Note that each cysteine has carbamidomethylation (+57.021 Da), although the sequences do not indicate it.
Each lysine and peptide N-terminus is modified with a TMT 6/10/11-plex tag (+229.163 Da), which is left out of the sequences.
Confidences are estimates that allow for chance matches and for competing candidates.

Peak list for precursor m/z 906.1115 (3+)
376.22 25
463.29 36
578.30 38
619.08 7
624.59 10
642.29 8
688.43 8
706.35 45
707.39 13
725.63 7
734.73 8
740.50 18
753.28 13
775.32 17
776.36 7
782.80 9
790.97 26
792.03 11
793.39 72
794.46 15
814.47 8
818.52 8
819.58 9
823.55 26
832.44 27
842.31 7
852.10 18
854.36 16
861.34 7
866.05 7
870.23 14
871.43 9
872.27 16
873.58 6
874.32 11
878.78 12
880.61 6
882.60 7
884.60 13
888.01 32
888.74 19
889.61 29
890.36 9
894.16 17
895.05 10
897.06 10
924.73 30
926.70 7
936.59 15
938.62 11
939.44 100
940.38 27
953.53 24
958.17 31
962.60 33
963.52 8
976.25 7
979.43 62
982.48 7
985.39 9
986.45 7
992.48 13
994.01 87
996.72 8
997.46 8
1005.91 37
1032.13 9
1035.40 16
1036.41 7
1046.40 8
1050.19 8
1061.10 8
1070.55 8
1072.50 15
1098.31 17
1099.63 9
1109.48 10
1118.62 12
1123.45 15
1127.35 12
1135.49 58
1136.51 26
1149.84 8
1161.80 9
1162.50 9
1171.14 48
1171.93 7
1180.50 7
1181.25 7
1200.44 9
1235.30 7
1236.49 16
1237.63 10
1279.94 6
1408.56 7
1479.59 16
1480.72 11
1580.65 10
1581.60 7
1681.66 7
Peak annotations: 939.44 is b_7, 793.39 is y_5, 1135.49 is b_9, 1171.14 is b_21²⁺, 706.35 is y_4, 578.30 is y_3, 1005.91 is b_18²⁺, 463.29 is y_2, 962.60 is b_17²⁺, 889.61 is y_15²⁺, 940.38 is b_7 M+1, 790.97 is b_14²⁺, 376.22 is y_1, 953.53 is b_17-H2O²⁺, 740.50 is b_13²⁺, 1035.40 is y_7, 1479.59 is b_13, 1236.49 is b_10, 794.46 is y_5 M+1, 753.28 is b_5, 707.39 is y_4 M+1, 1118.62 is b_20-H2O²⁺ or y_8-H2O, 1127.35 is b_20²⁺, 1580.65 is b_14, 1237.63 is y_9, 897.06 is b_16-H2O²⁺, 1061.10 is b_19-H2O²⁺, 688.43 is y_4-H2O, 1408.56 is b_12, 982.48 is y_17²⁺, 1681.66 is b_15
Proposed peptide: YSSGEGEPVTGDATTELSQDSK 99%
Chemical formula: C108[13C]8H184N26[15N]2O46; Monoisotopic mass: 2715.3129 Da; Share of listed intensity explained: 46%; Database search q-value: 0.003; From protein: Collagen alpha-1(XII) chain (Col12a1, Q60847); Protein positions: 979-1000; Taxon: Mus musculus; Measured neutral mass: 2715.313 Da; Specificity: one end was not made by the enzyme; Residues the ladder does not order: Y1-E5, G6-E7, P8-V9, G11-D12, E16-L17

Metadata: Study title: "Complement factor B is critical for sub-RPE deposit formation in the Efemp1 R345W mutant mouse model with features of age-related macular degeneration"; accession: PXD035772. The material is from Mus musculus. The peptides result from digestion with trypsin. Instrument = Orbitrap Fusion Lumos; fragmentation = CID. Expect fragment mass errors of up to 0.5 m/z.